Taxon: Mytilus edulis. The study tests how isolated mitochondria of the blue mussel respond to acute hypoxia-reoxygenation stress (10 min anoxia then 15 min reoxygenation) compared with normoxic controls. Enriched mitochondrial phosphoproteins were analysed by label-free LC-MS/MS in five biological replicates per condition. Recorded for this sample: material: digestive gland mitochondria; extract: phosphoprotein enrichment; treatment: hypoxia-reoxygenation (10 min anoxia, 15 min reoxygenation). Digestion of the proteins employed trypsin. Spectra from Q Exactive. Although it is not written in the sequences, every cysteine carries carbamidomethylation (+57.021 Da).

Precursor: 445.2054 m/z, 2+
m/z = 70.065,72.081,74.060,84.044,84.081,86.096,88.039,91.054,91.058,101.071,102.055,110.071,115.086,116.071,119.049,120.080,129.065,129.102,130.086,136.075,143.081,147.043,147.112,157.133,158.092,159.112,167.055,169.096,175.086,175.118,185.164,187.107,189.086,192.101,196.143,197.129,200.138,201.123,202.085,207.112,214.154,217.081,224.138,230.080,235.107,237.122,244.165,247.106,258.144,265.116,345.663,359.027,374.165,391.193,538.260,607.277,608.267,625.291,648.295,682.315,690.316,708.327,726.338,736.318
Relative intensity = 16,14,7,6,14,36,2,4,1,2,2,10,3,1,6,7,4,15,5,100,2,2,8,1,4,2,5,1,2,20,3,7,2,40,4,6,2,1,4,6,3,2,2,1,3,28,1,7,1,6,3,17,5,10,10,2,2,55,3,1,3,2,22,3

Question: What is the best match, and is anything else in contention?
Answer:
1. YTSFSER, probability 0.99

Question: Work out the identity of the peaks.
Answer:
  74.060 Imm-T
  84.044 Imm-E-H2O
  102.055 Imm-E
  120.080 Imm-F
  136.075 Imm-Y
  158.092 y1-NH3+
  175.118 y1+
  189.086 internal-TS
  207.112 internal-SF-CO
  217.081 internal-SE
  235.107 internal-SF
  237.122 a2+
  247.106 b2-H2O+
  265.116 b2+
  374.165 y3-NH3+
  391.193 y3+
  538.260 y4+
  607.277 y5-H2O+
  608.267 y5-NH3+
  625.291 y5+
  708.327 y6-H2O+
  726.338 y6+